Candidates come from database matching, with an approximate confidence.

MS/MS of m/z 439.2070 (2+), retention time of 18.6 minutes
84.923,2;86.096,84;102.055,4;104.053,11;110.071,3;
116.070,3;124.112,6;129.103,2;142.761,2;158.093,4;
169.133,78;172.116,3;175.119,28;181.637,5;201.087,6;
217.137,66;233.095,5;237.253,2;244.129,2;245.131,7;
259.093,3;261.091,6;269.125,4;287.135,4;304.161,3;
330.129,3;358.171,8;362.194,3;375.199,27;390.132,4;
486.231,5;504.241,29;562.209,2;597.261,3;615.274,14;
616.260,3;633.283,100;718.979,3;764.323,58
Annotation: 175.12 y1 +R; 304.16 y2 +E; 375.20 y3 +A; 504.24 y4 +E; 633.28 y5 +E; 764.32 y6 +M; 245.13 b2 +IM; 158.09 y1-NH3; 287.14 y2-NH3; 358.17 y3-NH3; 486.23 y4-H2O; 615.27 y5-H2O; 616.26 y5-NH3; 217.14 a2; 201.09 int EA; 233.10 int ME-CO; 259.09 int EE; 261.09 int ME; 330.13 int EEA; 390.13 int MEE; 86.10 imm L/I; 102.06 imm E; 104.05 imm M
Call: IMEEAER (65%); LMEEAER (30%)
Mass alone cannot separate the I and L versions.
Observed mass: 876.399 Da

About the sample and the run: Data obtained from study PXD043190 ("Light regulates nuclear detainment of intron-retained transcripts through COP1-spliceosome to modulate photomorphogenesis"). The sample under study is from Arabidopsis thaliana. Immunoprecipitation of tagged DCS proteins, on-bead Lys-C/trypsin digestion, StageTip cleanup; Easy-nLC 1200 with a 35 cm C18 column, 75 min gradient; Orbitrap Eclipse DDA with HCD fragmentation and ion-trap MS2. The sample: genotype: DCS3 overexpression (HA tag); treatment: immunoprecipitation bait DCS3 (HA tag). Digestion of the proteins employed trypsin. Fragmentation = HCD.